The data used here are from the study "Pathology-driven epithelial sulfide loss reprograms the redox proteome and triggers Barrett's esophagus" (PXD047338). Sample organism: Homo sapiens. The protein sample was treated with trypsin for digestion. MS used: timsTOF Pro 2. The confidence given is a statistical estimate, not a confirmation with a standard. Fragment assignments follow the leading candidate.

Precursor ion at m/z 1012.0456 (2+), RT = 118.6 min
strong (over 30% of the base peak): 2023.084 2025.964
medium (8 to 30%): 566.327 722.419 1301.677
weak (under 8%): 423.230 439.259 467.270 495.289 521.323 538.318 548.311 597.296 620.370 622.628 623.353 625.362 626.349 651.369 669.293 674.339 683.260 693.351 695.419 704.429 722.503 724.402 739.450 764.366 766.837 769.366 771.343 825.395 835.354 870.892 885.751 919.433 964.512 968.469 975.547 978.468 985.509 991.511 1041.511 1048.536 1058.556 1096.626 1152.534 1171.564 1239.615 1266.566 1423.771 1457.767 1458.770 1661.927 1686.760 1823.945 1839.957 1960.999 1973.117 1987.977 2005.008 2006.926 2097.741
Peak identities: 467.270 b6; 548.311 b7-H2O; 566.327 b7; 623.353 b8; 722.419 b9; 975.547 b12; 991.511 y9; 1048.536 y10; 1301.677 y13; 1457.767 y15; 2023.084 prec
Peptide matches:
#1 AGAGPLVGVPGVGAPTPFSFPK: likely